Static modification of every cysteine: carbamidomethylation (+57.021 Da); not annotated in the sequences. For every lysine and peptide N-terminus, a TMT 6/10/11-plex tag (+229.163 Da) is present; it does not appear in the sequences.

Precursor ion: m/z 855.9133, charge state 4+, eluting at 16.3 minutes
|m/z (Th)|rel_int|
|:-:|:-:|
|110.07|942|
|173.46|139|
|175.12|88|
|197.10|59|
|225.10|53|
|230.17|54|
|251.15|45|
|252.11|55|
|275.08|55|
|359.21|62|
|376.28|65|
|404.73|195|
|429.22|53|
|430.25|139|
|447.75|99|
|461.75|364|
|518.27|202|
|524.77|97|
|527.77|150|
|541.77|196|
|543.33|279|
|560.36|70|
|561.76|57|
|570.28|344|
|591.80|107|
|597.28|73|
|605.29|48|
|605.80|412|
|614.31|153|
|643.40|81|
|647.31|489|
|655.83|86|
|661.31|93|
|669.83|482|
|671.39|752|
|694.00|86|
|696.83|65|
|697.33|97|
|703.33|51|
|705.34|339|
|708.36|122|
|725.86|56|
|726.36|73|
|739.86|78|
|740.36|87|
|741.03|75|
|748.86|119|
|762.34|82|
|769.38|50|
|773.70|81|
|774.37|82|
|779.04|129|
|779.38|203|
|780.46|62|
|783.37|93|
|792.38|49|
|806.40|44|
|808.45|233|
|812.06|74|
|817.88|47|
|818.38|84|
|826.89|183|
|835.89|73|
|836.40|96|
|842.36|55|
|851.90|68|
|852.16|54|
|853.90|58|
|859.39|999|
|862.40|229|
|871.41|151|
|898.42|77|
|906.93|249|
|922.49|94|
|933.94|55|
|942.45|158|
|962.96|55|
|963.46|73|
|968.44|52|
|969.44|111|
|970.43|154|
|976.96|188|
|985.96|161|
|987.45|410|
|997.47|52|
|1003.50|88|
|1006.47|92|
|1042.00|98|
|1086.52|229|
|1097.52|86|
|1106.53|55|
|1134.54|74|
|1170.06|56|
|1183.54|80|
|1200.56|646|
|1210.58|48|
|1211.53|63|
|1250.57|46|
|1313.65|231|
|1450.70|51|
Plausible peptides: {"EALQHNCGAQASSSAAASHINVQPDEGATNR": 0.99}
Modified residues: only the fixed ones | Backbone bonds with an ion: 27 of 30 | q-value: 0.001 | Species: Chaetomium thermophilum | Measured neutral mass: 3419.624 Da | Order taken from the database: G27-N30
Fragment assignments: 110.07 immonium H, 175.12 y1, 197.10 int. SH-CO, 225.10 int. SH, 230.17 whole tag, 251.15 int. HI, 252.11 int. HN, 275.08 int. NC, 359.21 b1, 404.73 b5++, 430.25 b2, 461.75 b6++, 518.27 y5, 541.77 b7++, 543.33 b3, 561.76 b8-NH3++, 570.28 b8++, 597.28 b9-NH3++, 605.80 b9++, 643.40 a4, 647.31 y6, 661.31 b10-NH3++, 669.83 b10++, 671.39 b4, 696.83 b11-NH3++, 697.33 b11-NH3++ 13C, 703.33 b19+++, 705.34 b11++, 725.86 y13++, 726.36 y13++ 13C, 739.86 b12-H2O++, 740.36 b12-H2O++ 13C, 741.03 b20+++, 748.86 b12++, 762.34 y7, 769.38 y14++, 779.04 b21+++, 779.38 b21+++ 13C, 780.46 a5, 783.37 b13-H2O++, 792.38 b13++, 808.45 b5, 812.06 b22+++, 826.89 b14-H2O++, 835.89 b14++, 836.40 b14++ 13C, 842.36 y8-NH3, 859.39 y8, 862.40 b15-H2O++, 871.41 b15++, 898.42 b16-NH3++, 906.93 b16++, 922.49 b6, 933.94 b17-NH3++, 942.45 b17++, 962.96 y19++, 963.46 y19++ 13C, 969.44 y9-H2O, 970.43 y9-NH3, 976.96 b18-H2O++, 985.96 b18++, 987.45 y9, 997.47 y20-H2O++, 1006.47 y20++, 1042.00 y21++, 1086.52 y10, 1170.06 y24++, 1183.54 y11-NH3, 1200.56 y11, 1210.58 b9, 1313.65 y12, 1450.70 y13

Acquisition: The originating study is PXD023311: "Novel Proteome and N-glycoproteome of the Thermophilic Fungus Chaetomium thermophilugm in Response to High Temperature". Derived from Thermochaetoides thermophila. Conditions of this sample: strain: CGMCC 3.17990; material: mycelium; medium: CCM medium; time: 3 days growth; temperature: 30, 50 and 55 °C mixed in one TMT set; fraction: 1. Protein cleavage by trypsin. Which instrument and fragmentation? Q Exactive Plus and HCD.